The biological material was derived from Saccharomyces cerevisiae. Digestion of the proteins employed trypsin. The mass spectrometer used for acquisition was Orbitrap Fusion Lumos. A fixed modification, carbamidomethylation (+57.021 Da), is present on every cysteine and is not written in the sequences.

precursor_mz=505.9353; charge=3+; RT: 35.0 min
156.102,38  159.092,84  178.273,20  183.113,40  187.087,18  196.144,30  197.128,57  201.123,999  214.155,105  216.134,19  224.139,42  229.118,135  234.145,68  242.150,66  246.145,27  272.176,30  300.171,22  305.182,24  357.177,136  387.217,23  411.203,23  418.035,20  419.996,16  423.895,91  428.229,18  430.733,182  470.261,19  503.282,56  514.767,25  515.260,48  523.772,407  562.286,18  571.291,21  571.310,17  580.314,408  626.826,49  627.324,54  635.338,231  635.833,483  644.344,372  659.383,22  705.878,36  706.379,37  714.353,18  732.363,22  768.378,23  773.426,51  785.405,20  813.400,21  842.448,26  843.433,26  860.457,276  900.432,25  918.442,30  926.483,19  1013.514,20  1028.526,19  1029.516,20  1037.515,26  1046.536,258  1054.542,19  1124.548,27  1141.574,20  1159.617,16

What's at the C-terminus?
Lysine, symbol K.

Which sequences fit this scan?
DIQLWSNRPTASK
Match confidence: 99%

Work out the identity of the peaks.
159.092 immonium W, 201.123 a2, 214.155 internal IQ-CO, 216.134 y2-H2O, 229.118 b2, 234.145 y2, 242.150 internal IQ, 272.176 internal LW-CO, 300.171 internal LW, 305.182 y3, 357.177 b3, 387.217 y7^2+, 428.229 internal QLW, 430.733 y8^2+, 470.261 b4, 503.282 y5, 514.767 y9-H2O^2+, 515.260 y9-NH3^2+, 523.772 y9^2+, 571.310 y10-H2O^2+, 580.314 y10^2+, 635.338 y11-H2O^2+, 635.833 y11-NH3^2+, 644.344 y11^2+, 659.383 y6, 773.426 y7, 842.448 y8-H2O, 843.433 y8-NH3, 860.457 y8, 1013.514 b8, 1028.526 y9-H2O, 1029.516 y9-NH3, 1046.536 y9, 1159.617 y10

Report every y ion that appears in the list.
y2, y3, y5, y6, y7, y8, y9, y10 and y11.

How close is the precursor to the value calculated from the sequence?
The calculated m/z is 505.9353, so the error is 0.0 ppm.

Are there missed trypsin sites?
No site was missed.

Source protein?
Mitochondrial morphogenesis protein SLD7 (SLD7, Q08457), residues 23 to 35.